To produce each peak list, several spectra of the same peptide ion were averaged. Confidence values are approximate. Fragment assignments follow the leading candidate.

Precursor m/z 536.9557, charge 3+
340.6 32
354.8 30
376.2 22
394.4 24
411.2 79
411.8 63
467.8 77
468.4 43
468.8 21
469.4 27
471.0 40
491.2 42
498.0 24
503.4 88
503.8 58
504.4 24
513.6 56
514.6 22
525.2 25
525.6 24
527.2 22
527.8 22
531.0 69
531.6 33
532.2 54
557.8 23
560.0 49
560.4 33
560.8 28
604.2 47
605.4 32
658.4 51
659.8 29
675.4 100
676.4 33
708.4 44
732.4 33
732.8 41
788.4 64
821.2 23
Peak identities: 675.4 is y(6), 503.4 is b(9)++, 411.2 is b(7)++, 467.8 is b(8)++, 531.0 is precursor-H2O+++, 788.4 is y(7), 658.4 is y(12)++, 560.0 is b(10)++, 604.2 is y(5), 708.4 is b(6), 491.2 is y(4), 676.4 is y(6) iso1, 354.8 is b(6)++, 376.2 is y(3), 527.8 is y(10)-NH3++ or y(10)-H2O++
Peptide candidates:
1) RHPM(ox)GLIIALDDNK - 99%
PTMs: oxidation on M4 | Monoisotopic mass: 1607.8454 Da | Backbone bonds with an ion: 7 of 13 | Residues whose order the peaks leave open: R1-H2, P3-L6, D12-K14

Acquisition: Derived from Danio rerio. MS2 fragmentation method: CID. MS2 resolution: low (0.5 m/z tolerance).